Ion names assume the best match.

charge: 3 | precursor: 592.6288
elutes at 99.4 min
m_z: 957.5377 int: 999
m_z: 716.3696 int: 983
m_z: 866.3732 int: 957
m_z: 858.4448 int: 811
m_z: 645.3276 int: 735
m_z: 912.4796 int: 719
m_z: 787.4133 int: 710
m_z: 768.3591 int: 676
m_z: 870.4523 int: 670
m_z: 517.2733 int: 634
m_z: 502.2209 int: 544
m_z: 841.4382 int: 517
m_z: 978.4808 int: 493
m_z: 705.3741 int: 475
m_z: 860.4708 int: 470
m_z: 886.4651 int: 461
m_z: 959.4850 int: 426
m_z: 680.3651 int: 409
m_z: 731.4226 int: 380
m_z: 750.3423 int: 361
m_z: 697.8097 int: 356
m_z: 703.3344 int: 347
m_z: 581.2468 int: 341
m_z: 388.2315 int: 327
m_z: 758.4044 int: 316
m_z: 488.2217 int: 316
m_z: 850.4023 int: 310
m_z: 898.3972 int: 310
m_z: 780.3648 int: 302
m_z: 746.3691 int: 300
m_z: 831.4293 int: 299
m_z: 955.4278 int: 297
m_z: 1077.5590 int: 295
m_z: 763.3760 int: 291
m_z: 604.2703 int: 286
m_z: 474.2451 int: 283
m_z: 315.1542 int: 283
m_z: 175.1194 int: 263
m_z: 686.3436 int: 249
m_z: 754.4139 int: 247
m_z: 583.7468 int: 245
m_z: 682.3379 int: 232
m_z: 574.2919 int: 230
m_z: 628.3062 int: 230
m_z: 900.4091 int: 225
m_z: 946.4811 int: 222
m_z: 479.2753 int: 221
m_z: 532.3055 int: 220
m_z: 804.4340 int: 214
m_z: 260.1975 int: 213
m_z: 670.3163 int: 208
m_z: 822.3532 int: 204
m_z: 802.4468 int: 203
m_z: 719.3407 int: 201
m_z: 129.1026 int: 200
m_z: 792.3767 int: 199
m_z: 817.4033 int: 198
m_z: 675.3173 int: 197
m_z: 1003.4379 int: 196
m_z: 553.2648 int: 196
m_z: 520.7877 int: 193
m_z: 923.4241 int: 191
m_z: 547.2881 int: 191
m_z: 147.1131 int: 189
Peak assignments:
y1 +R 175.1194
y4 +AAA 388.2315
y5 +E 517.2733
y6 +Q 645.3276
y7 +A 716.3696
y8 +A 787.4133
y9 +A 858.4448
y10 +T 959.4850
y16++ 817.4033
b7 670.3163
y6-NH3 628.3062
Rank 1: AAGDVQQFTAAAQEAAAR (0.99)
Molecular formula: C74H118N24O27
Calculated monoisotopic mass: 1774.8598 Da
Mass error: +2.7 ppm
Explained intensity: 24%
Bonds covered: 10 of 17
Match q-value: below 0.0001
Species: Toxoplasma gondii
Measured neutral mass: 1774.865 Da
Residues whose order the peaks leave open: G3-Q7

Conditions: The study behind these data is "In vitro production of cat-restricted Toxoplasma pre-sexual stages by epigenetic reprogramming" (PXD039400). Organisms in this study: Homo sapiens and Toxoplasma gondii RH. The study tests whether the transcription factors AP2XII-1 and AP2XI-2 repress merozoite genes in Toxoplasma tachyzoites. Human fibroblasts were infected with an RH strain in which both factors carry auxin-inducible degrons. The cells were treated with indole-3-acetic acid for 24, 32 or 48 h or mock-treated, and whole-proteome changes were measured in three biological replicates per condition. Cleavage enzyme: trypsin. Acquisition was done on Q Exactive HF.